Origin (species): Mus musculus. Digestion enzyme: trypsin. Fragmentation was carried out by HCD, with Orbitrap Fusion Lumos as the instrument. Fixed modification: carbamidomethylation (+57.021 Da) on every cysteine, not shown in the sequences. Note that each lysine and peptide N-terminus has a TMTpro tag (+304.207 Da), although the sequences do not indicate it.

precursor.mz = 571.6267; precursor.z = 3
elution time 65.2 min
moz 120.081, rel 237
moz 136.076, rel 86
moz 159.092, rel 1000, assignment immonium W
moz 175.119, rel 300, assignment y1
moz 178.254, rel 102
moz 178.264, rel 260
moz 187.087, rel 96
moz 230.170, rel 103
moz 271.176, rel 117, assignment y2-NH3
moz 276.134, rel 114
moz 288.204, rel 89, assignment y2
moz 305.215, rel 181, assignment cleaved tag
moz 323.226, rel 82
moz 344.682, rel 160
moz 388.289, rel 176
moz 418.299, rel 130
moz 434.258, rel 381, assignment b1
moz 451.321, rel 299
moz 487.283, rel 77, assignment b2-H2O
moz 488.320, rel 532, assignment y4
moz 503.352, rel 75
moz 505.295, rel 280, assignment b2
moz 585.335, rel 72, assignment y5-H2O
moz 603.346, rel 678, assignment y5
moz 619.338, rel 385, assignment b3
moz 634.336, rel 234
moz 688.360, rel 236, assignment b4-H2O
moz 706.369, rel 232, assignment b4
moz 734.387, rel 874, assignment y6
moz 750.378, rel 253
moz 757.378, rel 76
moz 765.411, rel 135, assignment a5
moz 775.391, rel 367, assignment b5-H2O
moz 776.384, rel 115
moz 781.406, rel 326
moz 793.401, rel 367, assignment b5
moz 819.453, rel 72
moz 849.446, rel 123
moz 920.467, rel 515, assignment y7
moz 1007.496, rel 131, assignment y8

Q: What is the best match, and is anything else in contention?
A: EANSSWMDTVIR 0.99

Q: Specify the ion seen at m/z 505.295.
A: Identity of m/z 505.295: b2 - the first 2 residues (EA), charge 1+.

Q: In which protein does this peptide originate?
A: Dihydrolipoyllysine-residue acetyltransferase component of pyruvate dehydrogenase complex, mitochondrial (Dlat, Q8BMF4), residues 488 to 499.